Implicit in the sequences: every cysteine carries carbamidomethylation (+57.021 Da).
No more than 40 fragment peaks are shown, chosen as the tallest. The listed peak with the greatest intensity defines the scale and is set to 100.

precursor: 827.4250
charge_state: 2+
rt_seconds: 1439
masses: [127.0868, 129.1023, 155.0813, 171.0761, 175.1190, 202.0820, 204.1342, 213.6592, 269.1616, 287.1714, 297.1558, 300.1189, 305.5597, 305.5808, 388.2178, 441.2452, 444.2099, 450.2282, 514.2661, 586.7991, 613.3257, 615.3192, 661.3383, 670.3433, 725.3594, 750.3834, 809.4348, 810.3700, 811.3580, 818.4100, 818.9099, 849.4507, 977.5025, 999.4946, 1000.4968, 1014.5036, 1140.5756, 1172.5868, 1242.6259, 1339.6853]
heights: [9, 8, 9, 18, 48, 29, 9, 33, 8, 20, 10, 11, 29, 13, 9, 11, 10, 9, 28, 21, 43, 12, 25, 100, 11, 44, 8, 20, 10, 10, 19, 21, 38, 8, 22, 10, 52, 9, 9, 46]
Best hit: GGSLPAGHQVHGHMLR, 99%
Modified residues: none
Elemental formula: C70H112N26O19S
Calculated mass: 1652.8318 Da
Precursor mass error: +2.2 ppm
Explained intensity: 48%
Bonds covered: 8 of 15
Protein's organism: Mus musculus
Measured neutral mass: 1652.835 Da
Fragment matches:
| m/z | ion |
|---|---|
| 175.1190 | y1+ |
| 613.3257 | y5+ |
| 750.3834 | y6+ |
| 849.4507 | y7+ |
| 977.5025 | y8+ |
| 1242.6259 | y11+ |
| 1339.6853 | y12+ |
| 670.3433 | y12++ |
| 202.0820 | b3+ |
| 297.1558 | b4-H2O+ |
| 818.4100 | prec-H2O++ |
| 818.9099 | prec-NH3++ |

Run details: Sample species: Mus musculus. Experimental condition: treatment: pulsed SILAC heavy lysine diet. Proteins were subjected to digestion with trypsin. Fragmentation was done with HCD.